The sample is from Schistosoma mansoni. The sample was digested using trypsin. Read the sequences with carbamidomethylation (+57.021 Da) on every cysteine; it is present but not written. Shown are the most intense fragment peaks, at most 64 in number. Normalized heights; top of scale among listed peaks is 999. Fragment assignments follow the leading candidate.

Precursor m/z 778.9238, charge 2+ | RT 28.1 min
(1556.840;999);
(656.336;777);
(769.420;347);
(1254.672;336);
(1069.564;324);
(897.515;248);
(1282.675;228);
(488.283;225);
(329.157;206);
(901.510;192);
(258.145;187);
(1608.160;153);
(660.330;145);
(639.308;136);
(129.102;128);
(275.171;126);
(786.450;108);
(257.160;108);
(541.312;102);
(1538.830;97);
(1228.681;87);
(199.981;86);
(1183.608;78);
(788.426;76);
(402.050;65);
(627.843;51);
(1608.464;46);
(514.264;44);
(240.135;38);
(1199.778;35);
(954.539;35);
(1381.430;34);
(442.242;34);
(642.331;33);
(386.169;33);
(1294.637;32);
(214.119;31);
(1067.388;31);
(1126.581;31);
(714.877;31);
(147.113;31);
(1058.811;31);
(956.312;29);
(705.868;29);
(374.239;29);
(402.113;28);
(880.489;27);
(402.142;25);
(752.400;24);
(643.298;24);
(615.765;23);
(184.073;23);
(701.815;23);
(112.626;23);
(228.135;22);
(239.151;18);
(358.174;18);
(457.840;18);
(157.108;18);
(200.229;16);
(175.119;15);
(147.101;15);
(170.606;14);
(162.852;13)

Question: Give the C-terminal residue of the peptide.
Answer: K, that is, lysine.

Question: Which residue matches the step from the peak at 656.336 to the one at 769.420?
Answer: The residue matching the gap of 113.084 is leucine or isoleucine (L/I), residue mass 113.084.

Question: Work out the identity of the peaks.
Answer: 129.10 is y1-H2O+; 147.11 is y1+; 214.12 is internal GGV; 228.14 is internal VQ; 257.16 is y2-H2O+; 258.15 is y2-NH3+; 275.17 is y2+; 329.16 is b3+; 358.17 is internal KGDG; 374.24 is y3+; 442.24 is b4+; 488.28 is y5+; 541.31 is b5+; 639.31 is b6-NH3+; 643.30 is y7-NH3+; 656.34 is b6+; 660.33 is y7+; 705.87 is b14++; 752.40 is b7-NH3+; 769.42 is b7+; 788.43 is y8+; 880.49 is b8-NH3+; 897.52 is b8+; 901.51 is y9+; 954.54 is b9+; 1069.56 is b10+; 1126.58 is b11+; 1183.61 is b12+; 1228.68 is y12+; 1254.67 is a13+; 1282.68 is b13+; 1556.84 is precursor+

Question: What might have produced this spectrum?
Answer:
1. RGDIVDIKGDGGVQK (confident, 99%)